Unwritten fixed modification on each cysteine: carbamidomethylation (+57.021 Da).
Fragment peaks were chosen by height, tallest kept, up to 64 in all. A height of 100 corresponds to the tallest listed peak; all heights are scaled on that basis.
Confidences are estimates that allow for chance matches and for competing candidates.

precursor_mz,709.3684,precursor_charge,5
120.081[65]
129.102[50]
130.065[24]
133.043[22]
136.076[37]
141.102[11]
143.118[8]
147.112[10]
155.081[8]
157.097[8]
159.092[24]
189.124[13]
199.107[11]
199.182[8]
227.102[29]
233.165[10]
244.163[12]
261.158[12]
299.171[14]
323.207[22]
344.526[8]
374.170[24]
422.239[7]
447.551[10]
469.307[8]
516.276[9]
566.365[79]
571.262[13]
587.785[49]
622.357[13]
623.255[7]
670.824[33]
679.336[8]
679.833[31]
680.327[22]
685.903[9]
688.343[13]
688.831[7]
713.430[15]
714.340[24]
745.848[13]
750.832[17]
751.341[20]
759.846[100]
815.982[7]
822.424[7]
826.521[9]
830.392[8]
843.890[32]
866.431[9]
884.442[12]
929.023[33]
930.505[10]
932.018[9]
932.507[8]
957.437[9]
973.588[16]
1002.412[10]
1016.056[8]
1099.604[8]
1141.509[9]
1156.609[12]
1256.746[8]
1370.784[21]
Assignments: 147.11 [y1 +K]; 244.16 [y2 +P]; 469.31 [y4 +PK]; 566.37 [y5 +P]; 713.43 [y6 +F]; 826.52 [y7 +L]; 973.59 [y8 +F]; 1256.75 [y11 +PSV]; 1370.78 [y13 +GG]; 685.90 [y13^2+]; 815.98 [y15^2+ +FL]; 929.02 [y17^2+ +PE]; 587.79 [b10^2+]; 679.83 [b12^2+ +PS]; 759.85 [b13^2+ +C]; 843.89 [b15^2+ +PA]; 129.10 [y1-18]; 120.08 [b2-17^2+]; 670.82 [b12-18^2+]; 750.83 [b13-18^2+]; 751.34 [b13-17^2+]; 155.08 [internal-GP]; 199.11 [internal-PE-28]; 227.10 [internal-PE]; 233.17 [internal-FL-28]; 261.16 [internal-FL]; 323.21 [internal-PPK]; 374.17 [internal-PEF]; 133.04 [immonium C(cam)]; 136.08 [immonium Y]
Top hit: RVESKYGPPCPSCPAPEFLGGPSVFLFPPKPK (fairly high)
Formula: C165H248N40O43S2; Calculated monoisotopic mass: 3541.7890 Da; Matched intensity: 68%; Bond coverage: 14 of 31; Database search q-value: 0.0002; Protein match: Immunoglobulin heavy constant gamma 4 (IGHG4, P01861); Location: 97-128; Species: Homo sapiens; Residues whose order the peaks leave open: R1-C10, P11-S12, P14-A15, P16-E17, F18-L19, P22-V24, P29-K30

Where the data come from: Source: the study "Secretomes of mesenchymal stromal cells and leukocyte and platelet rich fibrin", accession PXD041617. Organism(s): Homo sapiens. Conditioned media (48 h supplement-free culture or L-PRF), 3 kDa ultrafiltration, BCA assay, 10 µg protein trypsin digested; 0.5 µg peptides on Ultimate 3000 nano-LC with Orbitrap Exploris 480, label-free quantitation. The sample: material: L-PRF conditioned medium; extract: conditioned medium, 3 kDa ultrafiltration. Digestion was done with trypsin. Precursors were fragmented using HCD.